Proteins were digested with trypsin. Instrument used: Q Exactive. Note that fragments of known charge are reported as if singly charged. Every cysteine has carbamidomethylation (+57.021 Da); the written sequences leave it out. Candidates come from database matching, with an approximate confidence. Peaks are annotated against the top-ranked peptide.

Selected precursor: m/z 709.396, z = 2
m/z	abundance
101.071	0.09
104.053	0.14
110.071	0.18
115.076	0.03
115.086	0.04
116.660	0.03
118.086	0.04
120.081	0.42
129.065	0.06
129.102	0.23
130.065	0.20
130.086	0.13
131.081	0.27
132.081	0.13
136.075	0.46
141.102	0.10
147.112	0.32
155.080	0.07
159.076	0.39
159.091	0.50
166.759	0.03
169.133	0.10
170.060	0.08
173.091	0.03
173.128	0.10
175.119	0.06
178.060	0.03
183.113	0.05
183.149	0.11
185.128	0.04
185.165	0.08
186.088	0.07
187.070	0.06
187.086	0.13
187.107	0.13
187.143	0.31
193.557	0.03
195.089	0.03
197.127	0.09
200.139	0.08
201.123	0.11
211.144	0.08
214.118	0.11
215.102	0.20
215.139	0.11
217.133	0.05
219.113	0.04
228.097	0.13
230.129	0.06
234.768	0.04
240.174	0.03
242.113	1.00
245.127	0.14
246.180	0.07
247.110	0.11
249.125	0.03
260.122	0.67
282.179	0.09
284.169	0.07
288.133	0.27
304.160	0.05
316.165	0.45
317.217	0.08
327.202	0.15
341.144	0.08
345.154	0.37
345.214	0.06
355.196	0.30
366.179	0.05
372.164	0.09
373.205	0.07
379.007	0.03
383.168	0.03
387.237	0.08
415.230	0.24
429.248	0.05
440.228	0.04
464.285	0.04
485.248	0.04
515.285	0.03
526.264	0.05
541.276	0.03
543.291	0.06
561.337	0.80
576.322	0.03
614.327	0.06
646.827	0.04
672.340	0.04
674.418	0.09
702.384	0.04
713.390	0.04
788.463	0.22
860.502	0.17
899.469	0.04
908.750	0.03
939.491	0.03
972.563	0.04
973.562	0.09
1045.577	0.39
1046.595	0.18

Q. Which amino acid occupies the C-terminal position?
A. The residue is lysine (K).

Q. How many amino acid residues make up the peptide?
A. 13 residues.

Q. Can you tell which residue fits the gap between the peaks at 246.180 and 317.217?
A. The spacing of 71.037 matches alanine (A), whose residue mass is 71.037.

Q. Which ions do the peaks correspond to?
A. 147.112 [y1 +K], 246.180 [y2 +V], 317.217 [y3 +A], 464.285 [y4 +F], 561.337 [y5 +P], 674.418 [y6 +L], 788.463 [y7 +N], 1045.577 [y9 +WA], 159.076 [b2 +SA], 260.122 [b3 +T], 373.205 [b4 +L], 129.102 [y1-H2O], 130.086 [y1-NH3], 242.113 [b3-H2O], 355.196 [b4-H2O], 541.276 [b5-H2O], 131.081 [a2], 345.214 [a4], 155.080 [internal-AT-H2O], 173.091 [internal-AT], 183.149 [internal-LP-CO], 186.088 [internal-AN], 187.143 [internal-TL-CO], 197.127 [internal-TL-H2O], 211.144 [internal-LP], 215.139 [internal-TL], 217.133 [internal-PF-CO], 219.113 [internal-FA], 245.127 [internal-PF], 316.165 [internal-PFA], 372.164 [internal-WAN], 415.230 [internal-PFAV], 429.248 [internal-LPFA], 485.248 [internal-LWAN], 120.081 [imm(F)], 159.091 [imm(W)]

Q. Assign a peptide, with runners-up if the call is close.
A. SATLWANLPFAVK, confident

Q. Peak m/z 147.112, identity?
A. Peak m/z 147.112 -> y1: the last residue (K), charge 1+.

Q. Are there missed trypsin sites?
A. Zero missed sites.

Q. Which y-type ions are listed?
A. y1, y2, y3, y4, y5, y6, y7 and y9.